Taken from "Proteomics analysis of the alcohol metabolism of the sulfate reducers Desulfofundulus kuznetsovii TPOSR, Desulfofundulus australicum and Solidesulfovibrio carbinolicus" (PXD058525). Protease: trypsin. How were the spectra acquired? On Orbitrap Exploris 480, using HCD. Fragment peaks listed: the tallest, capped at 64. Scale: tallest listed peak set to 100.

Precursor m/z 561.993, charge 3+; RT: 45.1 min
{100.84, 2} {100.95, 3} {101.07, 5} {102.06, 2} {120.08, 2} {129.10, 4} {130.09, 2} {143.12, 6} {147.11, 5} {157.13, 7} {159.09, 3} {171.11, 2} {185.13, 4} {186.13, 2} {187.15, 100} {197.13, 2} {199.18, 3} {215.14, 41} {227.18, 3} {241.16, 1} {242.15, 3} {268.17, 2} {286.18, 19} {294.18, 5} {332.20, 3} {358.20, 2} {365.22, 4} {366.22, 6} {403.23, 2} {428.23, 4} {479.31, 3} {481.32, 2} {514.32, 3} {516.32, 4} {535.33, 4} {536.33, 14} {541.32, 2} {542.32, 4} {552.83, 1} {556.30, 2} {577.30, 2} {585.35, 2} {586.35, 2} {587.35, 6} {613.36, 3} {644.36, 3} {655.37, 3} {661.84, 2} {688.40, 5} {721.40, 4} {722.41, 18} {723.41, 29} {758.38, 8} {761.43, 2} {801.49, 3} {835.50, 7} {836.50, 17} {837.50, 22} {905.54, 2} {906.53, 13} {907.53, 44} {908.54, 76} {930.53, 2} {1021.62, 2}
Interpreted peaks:
- 587.35: y6
- 101.07: imm Q
- 147.11: y1
- 688.40: y7
- 294.18: y6^2+
- 516.32: y5
- 129.10: y1-H2O
- 199.18: a2
- 332.20: y3
- 801.49: y8
- 227.18: b2
- 655.37: b6
- 930.53: y9
- 403.23: y4
- 130.09: y1-NH3
- 556.30: b5
- 102.06: imm E
Peptide matches:
1. LIEEAVVELTAIAGQK - 90%
Molecular formula: C75H130N18O25
Intensity explained: 10%
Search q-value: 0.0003
Source protein: Large ribosomal subunit protein uL5 (rplE, A0A4P6HML8)
Protein positions: 49-64
Residues the ladder does not order: E3-A5, G14-Q15